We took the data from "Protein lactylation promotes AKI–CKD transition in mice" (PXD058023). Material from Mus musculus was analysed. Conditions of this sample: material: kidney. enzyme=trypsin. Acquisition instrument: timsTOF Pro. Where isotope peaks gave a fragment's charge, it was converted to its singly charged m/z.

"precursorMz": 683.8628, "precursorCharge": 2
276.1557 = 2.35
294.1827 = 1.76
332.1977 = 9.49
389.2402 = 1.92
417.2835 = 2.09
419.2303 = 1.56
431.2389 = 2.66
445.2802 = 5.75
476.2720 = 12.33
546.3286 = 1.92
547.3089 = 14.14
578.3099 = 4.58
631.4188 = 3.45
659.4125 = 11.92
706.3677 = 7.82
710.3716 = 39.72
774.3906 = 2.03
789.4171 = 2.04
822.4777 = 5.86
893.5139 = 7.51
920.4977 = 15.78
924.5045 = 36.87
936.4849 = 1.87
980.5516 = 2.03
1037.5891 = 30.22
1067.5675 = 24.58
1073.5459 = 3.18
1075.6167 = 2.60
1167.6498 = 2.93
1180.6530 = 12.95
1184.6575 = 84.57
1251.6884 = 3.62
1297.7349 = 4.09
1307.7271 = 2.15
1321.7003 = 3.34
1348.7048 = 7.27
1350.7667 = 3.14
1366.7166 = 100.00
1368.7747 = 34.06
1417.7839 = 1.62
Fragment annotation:
294.1827	y2 +FK
431.2389	y3 +H
578.3099	y4 +F
706.3677	y5 +Q
920.4977	y6 +K(hib)
1067.5675	y7 +F
1180.6530	y8 +I
1251.6884	y9 +A
789.4171	b6
936.4849	b7 +F
1073.5459	b8 +H
1366.7166	prec
Top hit: DAIFK(hib)QFHFK, probability 85%
Calculated mass: 1365.7081 Da
Protein: Pterin-4-alpha-carbinolamine dehydratase (Pcbd1, P61458)
Protein positions: 32-41